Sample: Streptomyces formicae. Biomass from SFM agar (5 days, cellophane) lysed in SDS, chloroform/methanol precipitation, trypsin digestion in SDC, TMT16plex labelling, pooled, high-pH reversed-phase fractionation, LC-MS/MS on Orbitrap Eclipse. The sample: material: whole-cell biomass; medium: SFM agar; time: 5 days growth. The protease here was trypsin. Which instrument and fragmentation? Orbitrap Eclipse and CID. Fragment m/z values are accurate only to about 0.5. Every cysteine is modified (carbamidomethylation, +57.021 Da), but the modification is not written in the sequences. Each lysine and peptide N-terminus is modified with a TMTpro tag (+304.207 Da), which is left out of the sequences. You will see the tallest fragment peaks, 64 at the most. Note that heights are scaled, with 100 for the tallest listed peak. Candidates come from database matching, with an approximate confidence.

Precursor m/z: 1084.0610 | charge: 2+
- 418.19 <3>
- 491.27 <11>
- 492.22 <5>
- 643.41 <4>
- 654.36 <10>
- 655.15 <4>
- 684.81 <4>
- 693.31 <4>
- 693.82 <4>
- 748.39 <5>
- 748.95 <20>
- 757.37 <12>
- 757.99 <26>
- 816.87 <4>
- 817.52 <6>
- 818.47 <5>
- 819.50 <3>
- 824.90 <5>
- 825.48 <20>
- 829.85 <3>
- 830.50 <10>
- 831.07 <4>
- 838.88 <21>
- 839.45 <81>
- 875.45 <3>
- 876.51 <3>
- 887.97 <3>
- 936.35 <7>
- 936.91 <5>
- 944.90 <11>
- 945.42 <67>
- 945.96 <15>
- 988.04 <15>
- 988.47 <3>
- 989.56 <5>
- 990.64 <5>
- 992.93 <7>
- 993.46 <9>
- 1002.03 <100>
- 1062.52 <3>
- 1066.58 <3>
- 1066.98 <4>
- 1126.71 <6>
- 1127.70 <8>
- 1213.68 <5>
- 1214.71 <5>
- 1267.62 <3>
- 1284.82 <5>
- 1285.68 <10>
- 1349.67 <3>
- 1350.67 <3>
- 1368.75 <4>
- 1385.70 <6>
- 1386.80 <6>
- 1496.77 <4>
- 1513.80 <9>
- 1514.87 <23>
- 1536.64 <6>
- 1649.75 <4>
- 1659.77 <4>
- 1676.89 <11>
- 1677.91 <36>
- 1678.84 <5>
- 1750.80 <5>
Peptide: LTIWGNHSATQYPDIF - 0.99
Formula: C95[13C]7H148N22[15N]2O28 | Monoisotopic mass: 2166.1070 Da | Mass error: +0.2 ppm | Share of listed intensity explained: 27% | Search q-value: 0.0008 | Termini: one end was not made by the enzyme | Residues whose order the peaks leave open: I3-W4, G5-N6, P13-D14, I15-F16
Explained peaks:
  491.27 y4
  654.36 y5
  1349.67 y12
  824.90 y14²⁺
  418.19 b1
  989.56 b6
  1126.71 b7
  1213.68 b8
  1284.82 b9
  1385.70 b10
  1513.80 b11
  757.37 b11²⁺
  1676.89 b12
  838.88 b12²⁺
  945.42 b14²⁺
  1267.62 b9-NH3
  1368.75 b10-NH3
  1496.77 b11-NH3
  1659.77 b12-NH3